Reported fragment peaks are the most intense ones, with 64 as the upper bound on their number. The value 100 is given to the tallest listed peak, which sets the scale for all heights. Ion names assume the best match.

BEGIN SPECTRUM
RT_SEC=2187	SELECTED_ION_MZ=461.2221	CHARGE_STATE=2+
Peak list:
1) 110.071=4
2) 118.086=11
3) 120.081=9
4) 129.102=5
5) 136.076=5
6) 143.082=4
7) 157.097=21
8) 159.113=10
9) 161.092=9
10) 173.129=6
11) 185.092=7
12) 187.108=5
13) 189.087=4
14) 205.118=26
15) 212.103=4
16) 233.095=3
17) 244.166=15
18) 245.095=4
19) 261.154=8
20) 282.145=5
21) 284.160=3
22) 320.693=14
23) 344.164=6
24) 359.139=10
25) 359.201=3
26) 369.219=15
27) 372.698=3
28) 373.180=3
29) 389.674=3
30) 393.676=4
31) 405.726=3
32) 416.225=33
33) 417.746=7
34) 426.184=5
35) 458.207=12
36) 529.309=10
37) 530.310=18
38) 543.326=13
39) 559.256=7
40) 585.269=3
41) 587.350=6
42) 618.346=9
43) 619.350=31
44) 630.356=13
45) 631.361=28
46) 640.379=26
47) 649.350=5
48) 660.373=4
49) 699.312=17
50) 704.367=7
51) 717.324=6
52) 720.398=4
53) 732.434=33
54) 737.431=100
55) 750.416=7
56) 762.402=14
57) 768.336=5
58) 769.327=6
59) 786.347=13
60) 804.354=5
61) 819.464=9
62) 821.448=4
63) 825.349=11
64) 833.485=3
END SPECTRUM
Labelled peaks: 118.086 y1 +V | 205.118 y2 +S | 212.103 b2 +NP | 359.139 b3 +M[Oxidation] | 458.207 b4 +V | 559.256 b5 +T | 717.324 b7 +GT | 804.354 b8 +S | 187.108 y2-H2O | 699.312 b7-H2O | 786.347 b8-H2O
Likeliest peptide: NPM[Oxidation]VTGTSV
ID confidence: very strong, 99%
PTMs: oxidation on M3
Monoisotopic mass: 920.4273 Da
Bonds covered: 6 of 8
Source protein: Proteasome subunit beta type-4 (PSMB4, P28070)
Position in protein: 48-56
Precursor neutral mass: 920.430 Da

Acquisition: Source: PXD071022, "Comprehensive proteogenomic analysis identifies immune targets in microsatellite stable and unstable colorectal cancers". The sample was prepared from Homo sapiens. Conditions of this sample: material: primary tumor tissue (colon); clinical group: gastrointestinal stromal tumor; extract: HLA class I peptides (W6/32 immunoprecipitation). Take into account that no protease digestion was applied to these peptides. Measured on Orbitrap Ascend.